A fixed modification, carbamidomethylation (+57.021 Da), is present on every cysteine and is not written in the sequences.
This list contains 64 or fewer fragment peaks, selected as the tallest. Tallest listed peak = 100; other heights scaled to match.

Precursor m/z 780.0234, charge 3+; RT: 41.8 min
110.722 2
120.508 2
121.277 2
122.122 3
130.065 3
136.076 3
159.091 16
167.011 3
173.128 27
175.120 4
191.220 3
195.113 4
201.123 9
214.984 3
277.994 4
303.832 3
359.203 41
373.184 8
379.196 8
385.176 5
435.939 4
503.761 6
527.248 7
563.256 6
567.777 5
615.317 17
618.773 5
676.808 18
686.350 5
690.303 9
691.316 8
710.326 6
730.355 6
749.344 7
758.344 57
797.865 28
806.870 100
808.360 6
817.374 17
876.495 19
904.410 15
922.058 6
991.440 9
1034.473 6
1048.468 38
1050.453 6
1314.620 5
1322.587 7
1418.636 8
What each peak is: 175.120 (y1 +R), 359.203 (y3 +PS), 615.317 (y5 +QQ), 730.355 (y6 +D), 817.374 (y7 +S), 904.410 (y8 +S), 991.440 (y9 +S), 1048.468 (y10 +G), 1418.636 (y13 +PSW), 758.344 (y14(2+) +P), 806.870 (y15(2+) +P), 201.123 (b2 +SL), 563.256 (b6), 749.344 (y14-H2O(2+)), 797.865 (y15-H2O(2+)), 173.128 (a2), 195.113 (PP internal), 379.196 (PPPS internal), 136.076 (imm(Y)), 159.091 (imm(W))
Proposed peptide: SLSSSTYPPPSWGSSSDQQPSR (confidence 99%)
Elemental formula: C99H148N28O38; Calculated mass: 2337.0509 Da; Cleavages seen: 13 of 21; Source protein: Serine/threonine-protein kinase PAK 5 (PAK5, Q9P286); Location: 405-426; Taxon: Homo sapiens; Observed mass: 2337.048 Da; Order taken from the database: S1-L2, S3-T6, P10-W12, P20-S21

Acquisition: Sample: Homo sapiens. The data were collected using HCD fragmentation.